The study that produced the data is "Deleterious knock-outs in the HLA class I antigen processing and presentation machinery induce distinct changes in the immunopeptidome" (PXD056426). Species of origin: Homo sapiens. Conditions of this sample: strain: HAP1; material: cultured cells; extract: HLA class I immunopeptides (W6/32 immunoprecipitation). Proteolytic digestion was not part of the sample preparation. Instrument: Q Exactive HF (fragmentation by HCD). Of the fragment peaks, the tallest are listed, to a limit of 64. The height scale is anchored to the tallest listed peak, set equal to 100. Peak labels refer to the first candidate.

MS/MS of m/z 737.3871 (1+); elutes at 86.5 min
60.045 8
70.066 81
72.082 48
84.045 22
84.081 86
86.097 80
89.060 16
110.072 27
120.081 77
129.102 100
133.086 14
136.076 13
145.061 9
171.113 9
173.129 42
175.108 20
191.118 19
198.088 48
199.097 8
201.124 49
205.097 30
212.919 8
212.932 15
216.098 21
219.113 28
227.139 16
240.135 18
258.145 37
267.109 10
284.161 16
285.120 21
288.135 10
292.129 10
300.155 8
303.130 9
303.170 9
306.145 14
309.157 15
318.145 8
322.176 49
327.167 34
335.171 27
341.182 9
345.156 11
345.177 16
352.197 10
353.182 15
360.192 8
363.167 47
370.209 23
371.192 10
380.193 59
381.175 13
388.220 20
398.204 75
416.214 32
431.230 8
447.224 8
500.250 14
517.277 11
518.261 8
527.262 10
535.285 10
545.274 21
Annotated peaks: 86.097 immonium L/I; 120.081 immonium F; 398.204 b5-H2O; 322.176 y3; 201.124 b2; 198.088 int GSA-H2O; 72.082 immonium V; 363.167 int GSAF; 173.129 a2; 258.145 b3; 327.167 b4-H2O; 416.214 b5; 216.098 int GSA; 545.274 b6-H2O; 388.220 a5; 175.108 y2; 345.177 b4; 306.145 int SAF; 288.135 int SAF-H2O; 60.045 a1
Proposed sequence: SLGSAFGV
Probability: 0.99
PTMs: none
Chemical formula: C33H52N8O11
Error: +5.8 ppm
Share of listed intensity explained: 46%
Bond coverage: 5 of 7
Protein: Phosphatidylinositol 3,4,5-trisphosphate-dependent Rac exchanger 2 protein (PREX2, Q70Z35)
Position in protein: 953-960
Taxon: Homo sapiens
Precursor neutral mass: 736.380 Da
Order not shown by the fragments: S1-L2, G7-V8